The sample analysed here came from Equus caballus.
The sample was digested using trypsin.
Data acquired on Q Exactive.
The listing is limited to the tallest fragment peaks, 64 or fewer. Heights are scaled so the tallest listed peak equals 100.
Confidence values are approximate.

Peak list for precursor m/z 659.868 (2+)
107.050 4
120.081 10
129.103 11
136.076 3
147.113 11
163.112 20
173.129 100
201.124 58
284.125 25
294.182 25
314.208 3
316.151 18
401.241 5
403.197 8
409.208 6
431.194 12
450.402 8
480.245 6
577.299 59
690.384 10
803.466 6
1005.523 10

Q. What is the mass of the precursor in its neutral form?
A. Using (m/z − 1.00728) × 2, the mass is 1317.721 Da.

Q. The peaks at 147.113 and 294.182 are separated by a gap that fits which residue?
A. The two peaks differ by 147.069; this matches phenylalanine (F), residue mass 147.068.

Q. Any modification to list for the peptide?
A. None to report.

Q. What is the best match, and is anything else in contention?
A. SLLSDLLPADFK (0.99)

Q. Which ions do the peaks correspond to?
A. immonium F (120.081), y1-H2O (129.103), y1 (147.113), a2 (173.129), b2 (201.124), int. PAD (284.125), y2 (294.182), b3 (314.208), int. LSD (316.151), b4 (401.241), y3 (409.208), int. PADF (431.194), y4 (480.245), y5 (577.299), y6 (690.384), y7 (803.466), y9 (1005.523)

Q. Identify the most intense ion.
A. m/z 173.129 represents a2, namely the first 2 residues (SL), charge 1+, minus CO.